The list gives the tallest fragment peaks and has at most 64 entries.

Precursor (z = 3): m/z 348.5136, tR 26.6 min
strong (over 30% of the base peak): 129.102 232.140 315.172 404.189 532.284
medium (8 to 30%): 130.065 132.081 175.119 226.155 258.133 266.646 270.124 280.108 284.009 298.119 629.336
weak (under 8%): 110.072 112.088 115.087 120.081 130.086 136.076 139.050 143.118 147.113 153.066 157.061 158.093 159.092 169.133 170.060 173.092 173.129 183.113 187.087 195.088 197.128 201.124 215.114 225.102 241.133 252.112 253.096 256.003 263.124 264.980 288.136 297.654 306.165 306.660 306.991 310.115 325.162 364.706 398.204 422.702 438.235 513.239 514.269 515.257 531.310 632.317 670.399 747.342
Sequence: EWVPKGDGR (prob. 0.99)
Mods: none
Chemical formula: C46H70N14O14
Matched intensity: 58%
Bonds covered: 6 of 8
Protein: Omega-hydroxyceramide transacylase (PNPLA1, Q8N8W4)
Species: Homo sapiens
Precursor neutral mass: 1042.519 Da
Residues whose order the peaks leave open: E1-W2, G6-D7
Ions assigned:
112.088 → immonium R-NH3
158.093 → y1-NH3
159.092 → immonium W
169.133 → int(VP-CO)
175.119 → y1
197.128 → int(VP)
215.114 → y2-NH3
226.155 → int(PK)
232.140 → y2
258.133 → y5-NH3^2+
266.646 → y5^2+
288.136 → a2
298.119 → b2-H2O
306.165 → y6-H2O^2+
306.660 → y6-NH3^2+
315.172 → y6^2+
364.706 → y7^2+
398.204 → int(PKGD)
404.189 → y4
514.269 → y5-H2O
515.257 → y5-NH3
532.284 → y5
629.336 → y6

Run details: The sample analysed here came from Homo sapiens. The protein sample was treated with trypsin for digestion. Fragmentation method: HCD.